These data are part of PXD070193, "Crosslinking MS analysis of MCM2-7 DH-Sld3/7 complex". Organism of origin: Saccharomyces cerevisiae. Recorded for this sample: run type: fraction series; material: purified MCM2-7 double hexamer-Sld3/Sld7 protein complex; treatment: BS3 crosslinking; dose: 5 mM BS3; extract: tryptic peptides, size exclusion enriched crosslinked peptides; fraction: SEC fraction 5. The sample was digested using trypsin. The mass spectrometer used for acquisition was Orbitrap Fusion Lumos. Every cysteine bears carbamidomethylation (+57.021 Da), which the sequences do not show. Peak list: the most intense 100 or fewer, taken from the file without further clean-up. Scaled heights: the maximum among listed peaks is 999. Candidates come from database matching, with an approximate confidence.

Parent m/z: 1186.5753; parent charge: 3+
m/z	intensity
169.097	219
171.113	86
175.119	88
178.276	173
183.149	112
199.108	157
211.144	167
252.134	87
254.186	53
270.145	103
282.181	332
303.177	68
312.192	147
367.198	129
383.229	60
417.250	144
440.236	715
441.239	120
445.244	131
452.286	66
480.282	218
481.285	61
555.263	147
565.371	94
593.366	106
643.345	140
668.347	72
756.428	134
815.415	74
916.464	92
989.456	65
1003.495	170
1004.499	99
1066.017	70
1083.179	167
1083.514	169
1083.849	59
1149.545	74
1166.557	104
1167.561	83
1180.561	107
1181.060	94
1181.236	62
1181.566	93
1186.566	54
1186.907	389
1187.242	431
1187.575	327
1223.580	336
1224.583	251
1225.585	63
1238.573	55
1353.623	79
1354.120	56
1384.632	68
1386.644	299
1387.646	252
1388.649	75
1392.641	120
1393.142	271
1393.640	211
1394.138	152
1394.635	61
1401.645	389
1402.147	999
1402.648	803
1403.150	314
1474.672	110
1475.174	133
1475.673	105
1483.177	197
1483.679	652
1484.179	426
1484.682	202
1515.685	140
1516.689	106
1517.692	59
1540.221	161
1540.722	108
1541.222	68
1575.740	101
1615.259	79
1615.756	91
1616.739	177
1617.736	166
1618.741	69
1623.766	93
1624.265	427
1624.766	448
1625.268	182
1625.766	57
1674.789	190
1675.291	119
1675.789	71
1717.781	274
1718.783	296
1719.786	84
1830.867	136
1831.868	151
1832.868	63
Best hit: IPTPAIYPTEDTEGNKLTTEYGYSTFIDHQR, 0.99
Chemical formula: C159H237N39O54; Precursor error: +1.2 ppm; Share of listed intensity explained: 75%; Protein match: DNA replication licensing factor MCM3 (MCM3, P24279); Protein's organism: Saccharomyces cerevisiae; Observed mass: 3556.704 Da
Labelled peaks: 169.097 -> int. PA, 171.113 -> int. PT-CO, 175.119 -> y1, 183.149 -> a2, 199.108 -> int. PT, 211.144 -> b2, 252.134 -> int. TPA-H2O, 270.145 -> int. TPA, 282.181 -> int. PAI, 303.177 -> y2, 312.192 -> b3, 367.198 -> int. PTPA, 383.229 -> int. TPAI, 440.236 -> y3, 441.239 -> y3 isotope, 445.244 -> int. PAIY, 452.286 -> a5, 480.282 -> b5, 481.285 -> b5 isotope, 555.263 -> y4, 565.371 -> a6, 593.366 -> b6, 643.345 -> int. PTPAIY, 668.347 -> y5, 756.428 -> b7, 815.415 -> y6, 916.464 -> y7, 1003.495 -> y8, 1004.499 -> y8 isotope, 1166.557 -> y9, 1167.561 -> y9 isotope, 1180.561 -> y20++, 1181.060 -> y20++ isotope, 1181.566 -> y20++ 2nd isotope, 1186.566 -> prec+++, 1223.580 -> y10, 1224.583 -> y10 isotope, 1225.585 -> y10 2nd isotope, 1386.644 -> y11, 1387.646 -> y11 isotope, 1388.649 -> y11 2nd isotope, 1392.641 -> y24-H2O++, 1393.142 -> y24-NH3++, 1393.640 -> y24-NH3++ isotope, 1394.138 -> y24-NH3++ 2nd isotope, 1394.635 -> y24-NH3++ 3rd isotope, 1401.645 -> y24++, 1402.147 -> y24++ isotope, 1402.648 -> y24++ 2nd isotope, 1403.150 -> y24++ 3rd isotope, 1474.672 -> y25-NH3++, 1475.174 -> y25-NH3++ isotope, 1475.673 -> y25-NH3++ 2nd isotope, 1483.177 -> y25++, 1483.679 -> y25++ isotope, 1484.179 -> y25++ 2nd isotope, 1484.682 -> y25++ 3rd isotope, 1515.685 -> y12, 1516.689 -> y12 isotope, 1517.692 -> y12 2nd isotope, 1615.259 -> y28-NH3++, 1615.756 -> y28-NH3++ isotope, 1616.739 -> y13, 1617.736 -> y13 isotope, 1618.741 -> y13 2nd isotope, 1623.766 -> y28++, 1717.781 -> y14, 1718.783 -> y14 isotope, 1719.786 -> y14 2nd isotope, 1830.867 -> y15, 1831.868 -> y15 isotope, 1832.868 -> y15 2nd isotope